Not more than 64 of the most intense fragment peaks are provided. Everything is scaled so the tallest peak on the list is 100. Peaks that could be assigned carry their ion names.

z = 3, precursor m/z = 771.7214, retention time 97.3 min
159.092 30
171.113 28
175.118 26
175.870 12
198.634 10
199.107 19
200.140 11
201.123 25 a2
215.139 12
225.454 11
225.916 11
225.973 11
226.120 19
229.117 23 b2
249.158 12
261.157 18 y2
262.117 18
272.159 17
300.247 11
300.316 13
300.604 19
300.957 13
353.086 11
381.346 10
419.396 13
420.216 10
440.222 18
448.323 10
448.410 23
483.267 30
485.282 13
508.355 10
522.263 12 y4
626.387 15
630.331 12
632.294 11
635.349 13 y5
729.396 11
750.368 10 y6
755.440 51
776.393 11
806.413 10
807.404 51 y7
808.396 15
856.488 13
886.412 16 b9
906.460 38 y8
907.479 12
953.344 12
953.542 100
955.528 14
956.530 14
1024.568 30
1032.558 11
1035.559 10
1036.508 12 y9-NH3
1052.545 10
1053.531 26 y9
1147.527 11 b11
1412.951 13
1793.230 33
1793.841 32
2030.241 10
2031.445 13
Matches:
  VEGTEPTTAFNLFVGN[Deamidated]LNFNK - 0.90
Mods: deamidation on N16; Calculated monoisotopic mass: 2312.1325 Da; Intensity explained: 22%; Bond coverage: 10 of 20; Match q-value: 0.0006; From protein: Nucleolin (NCL, P19338); Precursor neutral mass: 2312.142 Da; Order taken from the database: V1-E2, G3-A9, F10-N11, N18-F19, N20-K21

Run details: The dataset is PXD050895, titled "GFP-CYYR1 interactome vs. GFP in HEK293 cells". Taxonomy: Homo sapiens. Peptides were produced with trypsin as the protease. The peptide ions were fragmented by HCD; the mass spectrometer was Q Exactive HF-X.